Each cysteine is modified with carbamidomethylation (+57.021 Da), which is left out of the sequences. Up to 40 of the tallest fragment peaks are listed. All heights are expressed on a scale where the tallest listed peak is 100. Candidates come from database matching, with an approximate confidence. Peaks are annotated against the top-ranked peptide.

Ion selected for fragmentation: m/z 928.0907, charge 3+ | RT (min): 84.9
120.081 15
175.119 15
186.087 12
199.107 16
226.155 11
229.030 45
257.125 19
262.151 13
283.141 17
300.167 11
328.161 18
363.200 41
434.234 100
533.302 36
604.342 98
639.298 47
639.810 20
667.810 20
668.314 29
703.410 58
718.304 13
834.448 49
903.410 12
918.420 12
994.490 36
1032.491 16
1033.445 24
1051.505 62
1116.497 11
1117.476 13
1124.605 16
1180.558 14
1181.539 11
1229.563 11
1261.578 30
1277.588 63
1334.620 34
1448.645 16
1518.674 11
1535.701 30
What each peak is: 175.12: y1, 186.09: b3, 257.13: b4, 262.15: y2, 300.17: a5, 328.16: b5, 363.20: y3, 434.23: y4, 533.30: y5, 604.34: y6, 639.30: y12 2+, 667.81: y13 2+, 668.31: y13 2+ isotope, 703.41: y7, 718.30: b9, 834.45: y8, 918.42: b11, 994.49: y9, 1033.45: b12, 1051.51: y10, 1116.50: b13-H2O, 1180.56: y11, 1229.56: b14-H2O, 1277.59: y12, 1334.62: b15, 1448.65: b16, 1518.67: y15-NH3, 1535.70: y15
First choice: GAGAASSTDSLDTLSNGPEGCMVAVATSR
Posterior probability: 0.99
Chemical formula: C110H184N34O46S2
Calculated mass: 2781.2545 Da
Mass error: -1.5 ppm
Matched intensity: 80%
Bond coverage: 21 of 28
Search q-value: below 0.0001
Order not fixed by the main ion series: G1-G3, S6-D9, S10-L11, T13-L14

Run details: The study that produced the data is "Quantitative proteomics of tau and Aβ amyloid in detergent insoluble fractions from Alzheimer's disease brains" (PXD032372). Species sampled: Homo sapiens. Sample conditions: material: frontal cortex; clinical group: Alzheimer's disease. The peptides come from proteins digested with trypsin. The instrument was Orbitrap Eclipse, and the fragmentation method was HCD.